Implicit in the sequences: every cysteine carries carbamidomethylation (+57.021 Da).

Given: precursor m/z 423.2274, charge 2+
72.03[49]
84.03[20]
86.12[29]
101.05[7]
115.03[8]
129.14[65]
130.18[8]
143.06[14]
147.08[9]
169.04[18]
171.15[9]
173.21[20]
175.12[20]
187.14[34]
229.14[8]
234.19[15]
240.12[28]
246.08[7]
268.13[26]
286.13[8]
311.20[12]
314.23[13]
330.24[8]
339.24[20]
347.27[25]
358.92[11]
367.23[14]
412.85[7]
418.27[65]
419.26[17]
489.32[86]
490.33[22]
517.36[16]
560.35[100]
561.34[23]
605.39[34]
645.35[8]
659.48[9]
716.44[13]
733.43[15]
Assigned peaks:
175.12	y1 +R
246.08	y2 +A
347.27	y3 +T
418.27	y4 +A
489.32	y5 +A
560.35	y6 +A
659.48	y7 +V
716.44	y8 +G
358.92	y8^2
187.14	b2 +EG
286.13	b3 +V
229.14	y2-NH3
169.04	b2-H2O
268.13	b3-H2O
339.24	b4-H2O
72.03	imm V
419.26	y4 iso1
490.33	y5 iso1
561.34	y6 iso1
Putative IDs:
1. EGVAAATAR [0.99]
Modifications: none
Molecular formula: C34H60N12O13
Theoretical neutral mass: 844.4403 Da
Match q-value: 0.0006
Organism: Toxoplasma gondii

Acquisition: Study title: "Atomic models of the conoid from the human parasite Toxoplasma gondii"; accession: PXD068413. The sample was obtained from Toxoplasma gondii. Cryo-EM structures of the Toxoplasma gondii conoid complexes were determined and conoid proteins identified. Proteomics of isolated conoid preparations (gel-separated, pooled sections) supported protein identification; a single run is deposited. Peptides were produced with trypsin as the protease. Instrument used: Orbitrap Eclipse. Low-resolution MS/MS; allow 0.5 m/z on fragment masses.